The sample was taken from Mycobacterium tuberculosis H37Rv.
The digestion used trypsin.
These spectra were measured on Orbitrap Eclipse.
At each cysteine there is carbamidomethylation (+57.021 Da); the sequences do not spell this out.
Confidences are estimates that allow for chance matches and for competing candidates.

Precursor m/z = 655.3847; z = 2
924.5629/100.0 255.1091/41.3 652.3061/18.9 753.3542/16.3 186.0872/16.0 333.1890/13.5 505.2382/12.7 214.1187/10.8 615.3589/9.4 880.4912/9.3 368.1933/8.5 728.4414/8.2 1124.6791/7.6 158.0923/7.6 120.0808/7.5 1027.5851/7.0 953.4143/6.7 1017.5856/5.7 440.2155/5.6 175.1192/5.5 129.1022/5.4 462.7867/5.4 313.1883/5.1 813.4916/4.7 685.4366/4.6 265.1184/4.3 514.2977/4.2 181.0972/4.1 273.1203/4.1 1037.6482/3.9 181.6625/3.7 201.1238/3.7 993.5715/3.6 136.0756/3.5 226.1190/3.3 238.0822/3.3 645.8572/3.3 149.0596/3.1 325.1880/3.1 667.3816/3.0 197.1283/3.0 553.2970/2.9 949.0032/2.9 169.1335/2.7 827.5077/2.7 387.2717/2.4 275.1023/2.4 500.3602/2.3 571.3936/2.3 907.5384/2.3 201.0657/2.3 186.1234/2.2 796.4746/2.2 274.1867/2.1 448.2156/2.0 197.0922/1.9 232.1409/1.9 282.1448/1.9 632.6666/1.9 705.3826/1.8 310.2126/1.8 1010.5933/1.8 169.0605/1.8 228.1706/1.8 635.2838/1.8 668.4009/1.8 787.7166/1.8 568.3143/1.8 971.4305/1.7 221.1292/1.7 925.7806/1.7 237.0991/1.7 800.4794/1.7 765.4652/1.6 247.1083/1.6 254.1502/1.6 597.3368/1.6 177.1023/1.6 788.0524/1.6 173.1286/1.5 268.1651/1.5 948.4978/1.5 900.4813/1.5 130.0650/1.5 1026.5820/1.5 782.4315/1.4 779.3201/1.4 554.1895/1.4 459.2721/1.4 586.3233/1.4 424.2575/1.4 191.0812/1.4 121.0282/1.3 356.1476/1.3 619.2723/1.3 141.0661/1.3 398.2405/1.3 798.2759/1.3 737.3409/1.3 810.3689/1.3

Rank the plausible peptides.
NASIPVLGVNLGR (prob. 99%)

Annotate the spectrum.
y9 at 924.56, b3-H2O at 255.11, b2 at 186.09, int VN at 214.12, y6 at 615.36, b4-H2O at 368.19, y7 at 728.44, y11 at 1124.68, a2 at 158.09, y1 at 175.12, y9²⁺ at 462.79, b3 at 273.12, y10 at 1037.65, int SI at 201.12, int PV at 197.13, int PV-CO at 169.13, y8 at 827.51, y9-NH3 at 907.54, int VN-CO at 186.12, y2 at 232.14, int IPV at 310.21, b2-NH3 at 169.06, int SI-CO at 173.13, y4 at 459.27

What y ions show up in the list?
y1, y2, y4, y6, y7, y8, y9, y10 and y11.